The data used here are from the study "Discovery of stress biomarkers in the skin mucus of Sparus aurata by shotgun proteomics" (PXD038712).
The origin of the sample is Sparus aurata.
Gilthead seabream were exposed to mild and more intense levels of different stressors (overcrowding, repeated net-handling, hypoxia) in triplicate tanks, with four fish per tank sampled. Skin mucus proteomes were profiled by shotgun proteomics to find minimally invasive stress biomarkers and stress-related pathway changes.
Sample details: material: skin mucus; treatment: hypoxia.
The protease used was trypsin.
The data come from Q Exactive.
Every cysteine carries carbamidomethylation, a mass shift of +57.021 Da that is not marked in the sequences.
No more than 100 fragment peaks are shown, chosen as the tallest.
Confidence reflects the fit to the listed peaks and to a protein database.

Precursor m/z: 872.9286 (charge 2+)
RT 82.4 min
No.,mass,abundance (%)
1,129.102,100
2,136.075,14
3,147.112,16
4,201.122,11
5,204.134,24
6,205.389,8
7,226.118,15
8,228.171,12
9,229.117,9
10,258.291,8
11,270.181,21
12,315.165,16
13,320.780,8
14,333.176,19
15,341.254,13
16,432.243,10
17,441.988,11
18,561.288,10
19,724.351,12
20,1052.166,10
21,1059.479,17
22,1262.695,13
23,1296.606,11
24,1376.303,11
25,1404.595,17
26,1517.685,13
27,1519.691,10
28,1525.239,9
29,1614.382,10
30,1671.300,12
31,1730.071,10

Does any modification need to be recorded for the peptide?
No, there is none to report.

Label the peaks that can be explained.
y1 +K 147.11, y2 +G 204.13, y3 +E 333.18, y4 +V 432.24, y5 +E 561.29, y6 +Y 724.35, y9 +GMF 1059.48, y12 +TED 1404.60, y13 +L 1517.69, b2 +VK 228.17, b3 +L 341.25, y1-H2O 129.10, y3-H2O 315.17, int. EV-CO 201.12, int. EV 229.12, immonium Y 136.08

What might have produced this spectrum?
VKLTEDGMFYEVEGK (prob. 99%)

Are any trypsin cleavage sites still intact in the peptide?
Yes, 1; the enzyme did not cut after K2.